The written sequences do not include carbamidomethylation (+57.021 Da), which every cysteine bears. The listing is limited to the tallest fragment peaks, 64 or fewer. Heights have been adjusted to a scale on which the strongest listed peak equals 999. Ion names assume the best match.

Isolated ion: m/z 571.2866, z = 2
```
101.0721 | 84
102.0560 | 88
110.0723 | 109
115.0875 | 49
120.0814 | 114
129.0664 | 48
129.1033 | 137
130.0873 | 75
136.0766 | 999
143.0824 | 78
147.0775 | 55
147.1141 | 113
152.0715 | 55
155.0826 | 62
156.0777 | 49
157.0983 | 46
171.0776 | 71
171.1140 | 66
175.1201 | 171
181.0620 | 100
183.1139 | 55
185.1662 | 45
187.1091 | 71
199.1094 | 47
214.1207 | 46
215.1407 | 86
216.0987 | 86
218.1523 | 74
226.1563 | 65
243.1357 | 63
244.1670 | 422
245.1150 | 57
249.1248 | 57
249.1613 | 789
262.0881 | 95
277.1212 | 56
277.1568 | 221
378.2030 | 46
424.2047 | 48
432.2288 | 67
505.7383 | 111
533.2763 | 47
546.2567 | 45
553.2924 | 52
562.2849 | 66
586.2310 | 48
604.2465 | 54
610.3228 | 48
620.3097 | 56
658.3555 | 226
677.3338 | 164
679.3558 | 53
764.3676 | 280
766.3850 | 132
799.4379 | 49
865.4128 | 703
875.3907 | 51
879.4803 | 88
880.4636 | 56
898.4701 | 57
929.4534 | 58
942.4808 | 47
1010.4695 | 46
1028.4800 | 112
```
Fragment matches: 147.1141 y1; 244.1670 y2; 432.2288 y4; 533.2763 y5; 620.3097 y6; 677.3338 y7; 764.3676 y8; 865.4128 y9; 1028.4800 y10; 277.1568 b2; 378.2030 b3; 129.1033 y1-H2O; 130.0873 y1-NH3; 226.1563 y2-H2O; 424.2047 y9-H2O(2+); 1010.4695 y10-H2O; 505.7383 y10-H2O(2+); 249.1613 a2; 562.2849 p-H2O(2+); 136.0766 immonium Y
Proposed sequence: LYTSGSTGMPK
Confidence: confident
Chemical formula: C49H80N12O17S
Matched intensity: 59%
Source protein: Acetyl-coenzyme A synthetase 2-like, mitochondrial (ACSS1, Q9NUB1)
Species: Homo sapiens
Observed mass: 1140.559 Da
Order not fixed by the main ion series: G8-M9

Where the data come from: Origin (species): Homo sapiens. The sample: method: Q Exactive, LC-MS/MS. The spectra were recorded with HCD fragmentation.